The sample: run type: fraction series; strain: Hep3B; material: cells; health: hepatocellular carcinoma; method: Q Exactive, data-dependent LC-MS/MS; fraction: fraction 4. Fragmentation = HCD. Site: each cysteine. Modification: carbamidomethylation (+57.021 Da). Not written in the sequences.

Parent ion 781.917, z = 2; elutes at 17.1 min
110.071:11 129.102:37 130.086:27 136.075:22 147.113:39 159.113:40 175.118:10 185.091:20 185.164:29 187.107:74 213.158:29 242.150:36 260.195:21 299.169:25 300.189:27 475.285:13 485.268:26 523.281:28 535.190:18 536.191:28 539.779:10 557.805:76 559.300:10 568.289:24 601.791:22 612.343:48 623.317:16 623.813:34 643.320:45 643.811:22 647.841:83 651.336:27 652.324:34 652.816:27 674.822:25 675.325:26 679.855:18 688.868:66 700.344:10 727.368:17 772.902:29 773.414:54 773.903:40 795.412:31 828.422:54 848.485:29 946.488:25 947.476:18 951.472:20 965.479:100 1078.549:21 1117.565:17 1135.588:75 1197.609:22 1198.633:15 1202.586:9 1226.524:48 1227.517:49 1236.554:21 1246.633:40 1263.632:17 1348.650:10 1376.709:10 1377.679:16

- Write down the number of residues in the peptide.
  Its length is 14 residues.

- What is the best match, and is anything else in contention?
  SVIQGIHTDHNTLK, almost certain, 99%

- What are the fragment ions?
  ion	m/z
H immonium	110.07
y1-18	129.10
y1-17	130.09
y1	147.11
a2	159.11
internal VI-28	185.16
b2	187.11
internal VI	213.16
internal IQ	242.15
y2	260.20
internal IQG	299.17
b3	300.19
y4	475.29
b5	485.27
y9^2+	539.78
y10-18^2+	559.30
y10^2+	568.29
b11^2+	601.79
y5	612.34
y11-18^2+	623.32
y11-17^2+	623.81
b12-18^2+	643.32
b12-17^2+	643.81
b12^2+	652.32
y12-18^2+	679.86
y12^2+	688.87
b13-17^2+	700.34
y6	727.37
p-18^2+	772.90
p-17^2+	773.41
y7	828.42
y8-18	947.48
b9	951.47
y8	965.48
y9	1078.55
y10-18	1117.57
y10	1135.59
b11	1202.59
y11-17	1246.63
y11	1263.63
y12	1376.71

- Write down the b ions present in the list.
  b2, b3, b5, b9, b11 and b12.